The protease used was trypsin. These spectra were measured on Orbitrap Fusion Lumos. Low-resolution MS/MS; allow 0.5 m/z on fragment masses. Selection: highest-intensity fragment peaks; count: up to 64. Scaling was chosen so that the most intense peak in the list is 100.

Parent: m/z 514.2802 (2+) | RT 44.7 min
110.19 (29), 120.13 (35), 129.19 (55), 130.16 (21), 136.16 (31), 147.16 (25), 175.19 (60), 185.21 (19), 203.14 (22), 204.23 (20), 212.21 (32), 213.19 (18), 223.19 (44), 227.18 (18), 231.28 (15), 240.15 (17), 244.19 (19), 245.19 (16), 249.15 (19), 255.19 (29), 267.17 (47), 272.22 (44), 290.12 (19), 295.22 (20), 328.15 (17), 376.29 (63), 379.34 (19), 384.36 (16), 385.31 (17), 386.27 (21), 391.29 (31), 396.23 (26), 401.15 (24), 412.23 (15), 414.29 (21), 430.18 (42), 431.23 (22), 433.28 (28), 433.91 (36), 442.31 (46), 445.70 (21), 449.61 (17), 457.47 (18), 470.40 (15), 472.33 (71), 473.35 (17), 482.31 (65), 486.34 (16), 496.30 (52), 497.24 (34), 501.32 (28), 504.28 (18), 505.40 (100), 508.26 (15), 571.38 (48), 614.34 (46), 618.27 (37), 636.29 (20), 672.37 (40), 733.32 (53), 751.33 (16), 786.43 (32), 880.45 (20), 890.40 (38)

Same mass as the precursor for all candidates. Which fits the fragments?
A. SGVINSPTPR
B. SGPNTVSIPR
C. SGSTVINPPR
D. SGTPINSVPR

B, which is SGPNTVSIPR.

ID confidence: near certain, 99%
Ion assignments:
y_1 175.19
y_2 272.22
y_3 385.31
y_4 472.33
y_5 571.38
y_6 672.37
y_7 786.43
y_8^2+ 442.31
y_2-NH3 255.19
a_4 328.15
prec-H2O^2+ 505.40
y_4 13C 473.35